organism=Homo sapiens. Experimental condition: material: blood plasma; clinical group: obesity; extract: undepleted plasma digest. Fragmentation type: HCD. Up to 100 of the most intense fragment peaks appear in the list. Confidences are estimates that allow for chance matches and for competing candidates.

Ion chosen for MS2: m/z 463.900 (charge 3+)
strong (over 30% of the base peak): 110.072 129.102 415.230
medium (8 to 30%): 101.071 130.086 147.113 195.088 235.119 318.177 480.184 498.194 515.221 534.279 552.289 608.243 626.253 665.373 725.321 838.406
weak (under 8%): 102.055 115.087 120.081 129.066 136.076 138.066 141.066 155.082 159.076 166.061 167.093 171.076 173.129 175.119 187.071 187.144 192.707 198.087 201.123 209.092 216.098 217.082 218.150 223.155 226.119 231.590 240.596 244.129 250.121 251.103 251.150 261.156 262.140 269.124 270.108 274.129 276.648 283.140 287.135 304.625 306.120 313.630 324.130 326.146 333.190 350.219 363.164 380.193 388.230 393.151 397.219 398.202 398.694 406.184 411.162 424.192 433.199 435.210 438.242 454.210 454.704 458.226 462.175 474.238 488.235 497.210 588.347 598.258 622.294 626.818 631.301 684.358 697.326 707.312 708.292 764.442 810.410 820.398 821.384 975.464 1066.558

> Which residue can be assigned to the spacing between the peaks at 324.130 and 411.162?
Measured gap 87.032 versus residue mass 87.032: a match to serine (S).

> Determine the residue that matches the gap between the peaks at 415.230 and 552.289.
The peaks are 137.059 apart, matching histidine (H) with residue mass 137.059.

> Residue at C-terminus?
Lysine, symbol K.

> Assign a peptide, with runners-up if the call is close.
HGESSQVLHPGNK
Match confidence: 0.99

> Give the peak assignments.
101.071 -> Imm-Q | 102.055 -> Imm-E | 110.072 -> Imm-H | 129.102 -> y1-H2O | 130.086 -> y1-NH3 | 147.113 -> y1 | 155.082 -> int. PG | 159.076 -> int. GE-CO | 167.093 -> a2 | 187.071 -> int. GE | 195.088 -> b2 | 198.087 -> int. SQ-H2O | 216.098 -> int. SQ | 217.082 -> int. ES | 223.155 -> int. LH-CO | 235.119 -> int. HP | 240.596 -> b5-H2O 2+ | 244.129 -> y2-NH3 | 251.150 -> int. LH | 261.156 -> y2 | 269.124 -> int. PGN | 276.648 -> y5 2+ | 304.625 -> b6-H2O 2+ | 306.120 -> b3-H2O | 313.630 -> b6 2+ | 318.177 -> y3 | 324.130 -> b3 | 333.190 -> y6 2+ | 350.219 -> int. VLH | 363.164 -> b7 2+ | 393.151 -> b4-H2O | 397.219 -> y4-H2O | 398.202 -> y4-NH3 | 406.184 -> int. HPGN | 411.162 -> b4 | 415.230 -> y4 | 438.242 -> y8-NH3 2+ | 458.226 -> precursor-NH3 3+ | 480.184 -> b5-H2O | 488.235 -> b9 2+ | 498.194 -> b5 | 552.289 -> y5 | 598.258 -> a6 | 608.243 -> b6-H2O | 622.294 -> b12 2+ | 626.253 -> b6 | 626.818 -> y12 2+ | 665.373 -> y6 | 697.326 -> a7 | 707.312 -> b7-H2O | 708.292 -> b7-NH3 | 725.321 -> b7 | 764.442 -> y7 | 810.410 -> a8 | 820.398 -> b8-H2O | 821.384 -> b8-NH3 | 838.406 -> b8 | 975.464 -> b9 | 1066.558 -> y10